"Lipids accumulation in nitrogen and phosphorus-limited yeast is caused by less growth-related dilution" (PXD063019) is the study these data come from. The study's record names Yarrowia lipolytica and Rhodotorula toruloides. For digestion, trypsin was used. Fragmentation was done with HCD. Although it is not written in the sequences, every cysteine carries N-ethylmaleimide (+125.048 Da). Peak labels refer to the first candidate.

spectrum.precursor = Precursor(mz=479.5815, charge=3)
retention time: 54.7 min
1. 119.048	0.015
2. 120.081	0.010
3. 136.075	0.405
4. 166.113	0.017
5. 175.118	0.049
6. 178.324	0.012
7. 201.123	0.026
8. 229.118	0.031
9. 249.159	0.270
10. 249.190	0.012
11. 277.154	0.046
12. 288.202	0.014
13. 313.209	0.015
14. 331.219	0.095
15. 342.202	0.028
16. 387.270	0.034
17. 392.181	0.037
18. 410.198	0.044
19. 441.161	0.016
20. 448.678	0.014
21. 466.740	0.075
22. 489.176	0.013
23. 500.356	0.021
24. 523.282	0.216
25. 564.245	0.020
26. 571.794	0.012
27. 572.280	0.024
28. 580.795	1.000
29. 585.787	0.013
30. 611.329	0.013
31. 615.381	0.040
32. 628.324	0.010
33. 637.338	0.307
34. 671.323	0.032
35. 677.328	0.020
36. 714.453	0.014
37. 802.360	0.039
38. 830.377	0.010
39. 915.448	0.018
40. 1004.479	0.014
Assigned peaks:
* 175.12 = y1
* 331.22 = y2
* 166.11 = y2^2+
* 410.20 = y6^2+
* 466.74 = y7^2+
* 523.28 = y8^2+
* 580.80 = y9^2+
* 637.34 = y10^2+
* 277.15 = b2
* 392.18 = b3
* 313.21 = y2-18
* 671.32 = y5-17
* 802.36 = y6-17
* 915.45 = y7-17
* 571.79 = y9-18^2+
* 572.28 = y9-17^2+
* 249.16 = a2
* 201.12 = internal LD-28
* 229.12 = internal LD
* 342.20 = internal LDL
* 489.18 = internal MNQD
* 136.08 = Y immonium
ID: YLDLIMNQDRR (99%)
Molecular formula: C61H101N19O19S | Calculated mass: 1435.7242 Da | Error: -1.1 ppm | Intensity explained: 90% | Bond coverage: 7 of 10 | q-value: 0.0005 | Residues the ladder does not order: M6-D9